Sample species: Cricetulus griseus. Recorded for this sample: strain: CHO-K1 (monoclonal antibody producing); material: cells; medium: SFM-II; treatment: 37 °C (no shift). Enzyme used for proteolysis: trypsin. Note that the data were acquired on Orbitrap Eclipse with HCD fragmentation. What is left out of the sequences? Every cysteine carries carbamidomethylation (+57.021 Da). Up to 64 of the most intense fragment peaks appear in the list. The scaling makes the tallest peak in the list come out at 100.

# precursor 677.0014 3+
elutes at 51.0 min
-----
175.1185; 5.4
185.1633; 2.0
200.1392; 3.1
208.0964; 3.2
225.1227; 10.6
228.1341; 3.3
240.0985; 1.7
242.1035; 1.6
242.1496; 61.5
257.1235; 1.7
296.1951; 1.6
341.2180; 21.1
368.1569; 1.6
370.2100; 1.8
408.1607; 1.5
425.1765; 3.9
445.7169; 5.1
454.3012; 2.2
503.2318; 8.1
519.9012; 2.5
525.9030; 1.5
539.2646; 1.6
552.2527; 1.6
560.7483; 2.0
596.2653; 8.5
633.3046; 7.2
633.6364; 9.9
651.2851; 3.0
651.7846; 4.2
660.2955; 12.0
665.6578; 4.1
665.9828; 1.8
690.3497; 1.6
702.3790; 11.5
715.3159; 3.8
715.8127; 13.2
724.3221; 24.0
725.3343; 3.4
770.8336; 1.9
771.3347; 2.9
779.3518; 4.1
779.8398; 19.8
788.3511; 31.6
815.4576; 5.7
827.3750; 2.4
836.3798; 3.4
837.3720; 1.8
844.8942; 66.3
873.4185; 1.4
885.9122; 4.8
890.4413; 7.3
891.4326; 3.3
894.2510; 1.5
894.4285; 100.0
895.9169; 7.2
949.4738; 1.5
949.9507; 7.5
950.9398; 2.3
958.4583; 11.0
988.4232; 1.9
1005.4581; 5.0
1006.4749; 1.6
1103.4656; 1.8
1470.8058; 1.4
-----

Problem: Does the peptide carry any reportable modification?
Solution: No.

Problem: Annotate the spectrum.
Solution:
- y(1) +R, 175.1185
- y(5), 690.3497
- y(7)++ +AE, 445.7169
- y(8) +D, 1005.4581
- y(8)++, 503.2318
- y(9)++ +D, 560.7483
- y(10)++ +A, 596.2653
- y(11)++ +Q, 660.2955
- y(12)++ +Q, 724.3221
- y(13)++ +Q, 788.3511
- y(14)++ +L, 844.8942
- y(15)++ +V, 894.4285
- y(16)++ +Q, 958.4583
- b(2) +IQ, 242.1496
- b(3) +V, 341.2180
- b(4) +L, 454.3012
- y(8)-NH3, 988.4232
- y(9)-NH3, 1103.4656
- y(11)-H2O++, 651.2851
- y(11)-NH3++, 651.7846
- y(12)-H2O++, 715.3159
- y(12)-NH3++, 715.8127
- y(13)-H2O++, 779.3518
- y(13)-NH3++, 779.8398
- y(14)-NH3++, 836.3798
- y(15)-NH3++, 885.9122
- y(16)-NH3++, 949.9507
- b(2)-NH3, 225.1227
- internal-QV-CO, 200.1392
- internal-QV, 228.1341
- internal-QQ, 257.1235
- internal-LQQ, 370.2100

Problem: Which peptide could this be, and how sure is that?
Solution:
#1 IQVLQQQADDAEERTER (very strong)

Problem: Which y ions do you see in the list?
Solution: y1, y5, y7, y8, y9, y10, y11, y12, y13, y14, y15 and y16.

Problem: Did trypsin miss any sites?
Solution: Missed sites: 1, after R14.

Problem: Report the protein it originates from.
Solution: Tropomyosin alpha-3 chain (I79_008041, G3HC01), residues 14 to 30; number of other genes with the same peptide: 1.

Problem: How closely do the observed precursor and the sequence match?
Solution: Using the theoretical m/z of 677.0030, one obtains an error of -2.4 ppm.